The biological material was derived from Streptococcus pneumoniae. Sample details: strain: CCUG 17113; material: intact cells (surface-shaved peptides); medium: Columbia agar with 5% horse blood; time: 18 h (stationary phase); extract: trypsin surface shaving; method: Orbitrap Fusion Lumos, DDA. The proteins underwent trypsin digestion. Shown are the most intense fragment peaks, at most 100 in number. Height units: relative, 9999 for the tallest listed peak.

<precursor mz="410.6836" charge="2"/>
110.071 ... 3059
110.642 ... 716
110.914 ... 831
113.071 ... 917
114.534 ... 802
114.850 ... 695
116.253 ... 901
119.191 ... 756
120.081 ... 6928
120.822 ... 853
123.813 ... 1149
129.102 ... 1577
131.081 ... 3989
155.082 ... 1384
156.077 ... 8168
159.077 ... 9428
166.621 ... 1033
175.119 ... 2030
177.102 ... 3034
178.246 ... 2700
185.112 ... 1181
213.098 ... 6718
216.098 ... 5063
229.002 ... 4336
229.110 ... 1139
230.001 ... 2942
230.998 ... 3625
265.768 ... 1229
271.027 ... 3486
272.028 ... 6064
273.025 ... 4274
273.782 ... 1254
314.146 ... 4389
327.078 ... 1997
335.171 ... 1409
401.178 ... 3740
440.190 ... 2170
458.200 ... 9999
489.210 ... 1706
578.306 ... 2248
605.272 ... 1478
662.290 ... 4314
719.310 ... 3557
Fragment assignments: {"y5": 458.200, "b2": 159.077, "y1": 156.077, "imm F": 120.081, "y2": 213.098, "b3": 216.098, "y3": 314.146, "y7": 662.290, "a2": 131.081, "y4": 401.178, "y8": 719.310, "imm H": 110.071, "y5-H2O": 440.190, "b6-H2O": 489.210, "y6": 605.272}
Likeliest peptide: TGGFGSTGH
Est. probability: 99%
Molecular formula: C34H49N11O13; Precursor error: +1.8 ppm; Bond coverage: 8 of 8; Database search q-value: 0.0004; Precursor neutral mass: 819.353 Da